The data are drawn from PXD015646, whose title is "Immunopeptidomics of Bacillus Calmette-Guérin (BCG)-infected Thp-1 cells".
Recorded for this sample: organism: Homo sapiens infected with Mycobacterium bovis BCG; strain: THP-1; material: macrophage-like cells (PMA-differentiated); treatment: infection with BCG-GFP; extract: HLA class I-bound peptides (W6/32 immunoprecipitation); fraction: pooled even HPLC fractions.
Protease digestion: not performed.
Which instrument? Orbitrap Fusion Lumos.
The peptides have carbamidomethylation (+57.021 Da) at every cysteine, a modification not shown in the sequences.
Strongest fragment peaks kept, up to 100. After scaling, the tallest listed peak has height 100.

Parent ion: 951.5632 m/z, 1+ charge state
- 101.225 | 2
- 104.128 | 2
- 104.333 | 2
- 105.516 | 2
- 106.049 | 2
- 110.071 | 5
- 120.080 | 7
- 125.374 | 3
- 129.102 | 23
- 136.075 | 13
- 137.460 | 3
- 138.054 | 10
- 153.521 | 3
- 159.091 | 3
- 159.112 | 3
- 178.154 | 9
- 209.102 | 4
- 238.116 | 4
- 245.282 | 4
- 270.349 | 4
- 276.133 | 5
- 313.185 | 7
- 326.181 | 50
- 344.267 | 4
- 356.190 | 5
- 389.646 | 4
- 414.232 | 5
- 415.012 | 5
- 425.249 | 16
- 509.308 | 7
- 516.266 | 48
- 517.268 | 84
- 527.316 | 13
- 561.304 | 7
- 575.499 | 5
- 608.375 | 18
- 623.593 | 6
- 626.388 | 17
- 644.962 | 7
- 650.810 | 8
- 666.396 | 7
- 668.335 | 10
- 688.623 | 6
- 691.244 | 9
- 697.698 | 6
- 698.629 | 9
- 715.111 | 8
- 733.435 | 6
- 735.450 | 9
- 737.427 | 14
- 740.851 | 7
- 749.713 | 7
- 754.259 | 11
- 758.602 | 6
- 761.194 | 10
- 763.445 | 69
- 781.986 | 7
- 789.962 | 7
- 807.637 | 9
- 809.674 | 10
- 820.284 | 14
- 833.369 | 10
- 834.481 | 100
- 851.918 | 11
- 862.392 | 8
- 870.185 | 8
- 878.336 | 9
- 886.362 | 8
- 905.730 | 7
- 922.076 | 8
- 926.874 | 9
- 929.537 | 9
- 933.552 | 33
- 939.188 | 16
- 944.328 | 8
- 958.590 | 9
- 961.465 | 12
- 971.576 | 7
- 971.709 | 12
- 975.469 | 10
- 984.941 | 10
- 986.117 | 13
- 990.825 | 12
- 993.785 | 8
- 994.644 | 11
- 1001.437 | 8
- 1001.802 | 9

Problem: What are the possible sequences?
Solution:
  TIAQLVHAV	confident, 99%

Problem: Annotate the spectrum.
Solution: 326.181 -> y3 | 425.249 -> y4 | 666.396 -> y6 | 737.427 -> y7 | 414.232 -> b4 | 527.316 -> b5 | 626.388 -> b6 | 763.445 -> b7 | 834.481 -> b8 | 509.308 -> b5-18 | 608.375 -> b6-18 | 735.450 -> a7 | 933.552 -> p-18 | 313.185 -> internal IAQ | 110.071 -> imm. H